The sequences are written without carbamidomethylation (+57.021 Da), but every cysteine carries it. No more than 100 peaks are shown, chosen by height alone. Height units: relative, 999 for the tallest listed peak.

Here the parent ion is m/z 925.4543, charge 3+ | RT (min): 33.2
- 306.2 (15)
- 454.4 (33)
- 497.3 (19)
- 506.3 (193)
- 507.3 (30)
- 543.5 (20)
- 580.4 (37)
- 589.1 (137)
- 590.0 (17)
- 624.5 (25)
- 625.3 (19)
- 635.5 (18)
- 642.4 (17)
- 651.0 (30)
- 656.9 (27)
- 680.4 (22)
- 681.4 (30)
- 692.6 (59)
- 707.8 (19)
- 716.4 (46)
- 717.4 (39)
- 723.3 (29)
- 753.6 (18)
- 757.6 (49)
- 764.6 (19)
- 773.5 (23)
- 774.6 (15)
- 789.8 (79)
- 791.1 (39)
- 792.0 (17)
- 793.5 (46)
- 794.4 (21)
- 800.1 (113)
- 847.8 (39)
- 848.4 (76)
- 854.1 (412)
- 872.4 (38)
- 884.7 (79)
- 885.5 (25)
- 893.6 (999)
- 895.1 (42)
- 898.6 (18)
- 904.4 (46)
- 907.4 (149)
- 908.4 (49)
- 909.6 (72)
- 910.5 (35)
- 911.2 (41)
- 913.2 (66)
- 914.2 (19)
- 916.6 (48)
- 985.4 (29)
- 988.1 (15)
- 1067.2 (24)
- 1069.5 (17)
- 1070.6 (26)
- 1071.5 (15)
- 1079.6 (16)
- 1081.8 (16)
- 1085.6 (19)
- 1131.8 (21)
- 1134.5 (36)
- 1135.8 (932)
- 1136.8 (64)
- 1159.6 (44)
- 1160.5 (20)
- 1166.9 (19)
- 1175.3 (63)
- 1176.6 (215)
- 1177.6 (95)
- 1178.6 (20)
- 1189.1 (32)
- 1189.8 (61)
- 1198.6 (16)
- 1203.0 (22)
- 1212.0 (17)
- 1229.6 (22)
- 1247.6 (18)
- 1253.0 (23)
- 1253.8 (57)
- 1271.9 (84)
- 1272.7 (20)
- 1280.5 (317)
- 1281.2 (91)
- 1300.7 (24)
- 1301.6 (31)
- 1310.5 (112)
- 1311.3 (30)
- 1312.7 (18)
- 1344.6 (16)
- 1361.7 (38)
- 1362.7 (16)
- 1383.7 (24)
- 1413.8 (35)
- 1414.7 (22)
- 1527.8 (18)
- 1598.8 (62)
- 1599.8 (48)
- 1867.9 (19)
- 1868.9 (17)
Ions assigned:
589.1  y11(2+)
651.0  b13(2+)
681.4  y13(2+)
773.5  y15(2+)
793.5  y7
794.4  y7 M+1
800.1  b16(2+)
848.4  b17(2+)
854.1  y25(3+)
907.4  y8
908.4  y8 M+1
1131.8  y22(2+)
1159.6  y11-NH3
1160.5  y11-NH3 M+1
1175.3  y23(2+)
1176.6  y11
1177.6  y11 M+1
1189.1  b24(2+)
1253.0  b25(2+)
1280.5  y25(2+)
1300.7  b13
1310.5  b26(2+)
1361.7  y13
1362.7  y13 M+1
1413.8  b14
1414.7  b14 M+1
1598.8  b16
1599.8  b16 M+1
Proposed sequence: SQPISEASRGSEAINAPGDNPAKVQNH
Probability correct: 99%
Mods: none
Matched intensity: 34%
Cleavages seen: 13 of 26
Protein: Complement C1r subcomponent-like protein (C1RL, Q9NZP8)
Residues: 168-194
Taxon: Homo sapiens
Measured neutral mass: 2773.341 Da
Specificity: one end was not made by the enzyme
Residues the ladder does not order: S1-Q2, P3-I4, E6-E12, N15-A16, G18-D19, P21-V24

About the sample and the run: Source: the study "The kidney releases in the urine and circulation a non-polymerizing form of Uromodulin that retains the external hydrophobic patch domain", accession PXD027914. The sample is from Homo sapiens. Enzyme used for proteolysis: chymotrypsin. These are CID spectra. Fragment masses are of low resolution, good to about 0.5 m/z.